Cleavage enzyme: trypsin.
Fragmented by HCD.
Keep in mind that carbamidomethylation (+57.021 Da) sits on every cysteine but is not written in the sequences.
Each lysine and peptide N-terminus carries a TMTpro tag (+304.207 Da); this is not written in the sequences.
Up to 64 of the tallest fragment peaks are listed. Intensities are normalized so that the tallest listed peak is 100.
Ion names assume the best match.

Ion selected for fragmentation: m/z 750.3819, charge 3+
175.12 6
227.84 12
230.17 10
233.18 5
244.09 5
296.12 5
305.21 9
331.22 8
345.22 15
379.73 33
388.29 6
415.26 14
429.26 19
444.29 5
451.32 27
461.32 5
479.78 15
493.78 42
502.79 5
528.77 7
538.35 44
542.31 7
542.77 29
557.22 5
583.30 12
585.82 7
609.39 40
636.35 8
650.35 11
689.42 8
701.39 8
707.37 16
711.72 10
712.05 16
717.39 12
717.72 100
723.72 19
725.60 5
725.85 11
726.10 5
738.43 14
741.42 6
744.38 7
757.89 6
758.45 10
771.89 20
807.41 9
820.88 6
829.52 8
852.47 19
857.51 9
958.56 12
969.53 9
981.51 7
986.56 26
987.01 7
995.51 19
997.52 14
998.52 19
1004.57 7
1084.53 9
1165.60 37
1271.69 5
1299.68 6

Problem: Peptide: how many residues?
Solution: It has 14 residues.

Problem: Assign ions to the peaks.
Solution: 451.32 y(1) | 538.35 y(2) | 609.39 y(3) | 738.43 y(4) | 852.47 y(5) | 981.51 y(6) | 1165.60 y(8) | 583.30 y(8)^2+ | 461.32 b(1) | 689.42 b(3) | 345.22 b(3)^2+ | 1084.53 b(6) | 542.77 b(6)^2+ | 820.88 b(11)^2+ | 758.45 b(4)-H3PO4 | 379.73 b(4)-H3PO4^2+ | 857.51 b(5)-H3PO4 | 429.26 b(5)-H3PO4^2+ | 986.56 b(6)-H3PO4 | 493.78 b(6)-H3PO4^2+ | 542.31 b(7)-H3PO4^2+ | 585.82 b(8)-H3PO4^2+ | 1299.68 b(9)-H3PO4 | 650.35 b(9)-H3PO4^2+ | 707.37 b(10)-H3PO4^2+ | 771.89 b(11)-H3PO4^2+ | 807.41 b(12)-H3PO4^2+ | 717.72 p-H3PO4^3+ | 744.38 p-H2O^3+ | 244.09 internal-EN | 557.22 internal-PSENE | 305.21 cleaved tag

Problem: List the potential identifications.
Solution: RVES(+79.97)VEPSENEASK [0.99]

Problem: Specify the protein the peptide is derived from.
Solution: Pinin (PNN, Q9H307), residues 410 to 423.

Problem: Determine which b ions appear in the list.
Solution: b1, b3, b6 and b11.

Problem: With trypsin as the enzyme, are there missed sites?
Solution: 1, located after R1.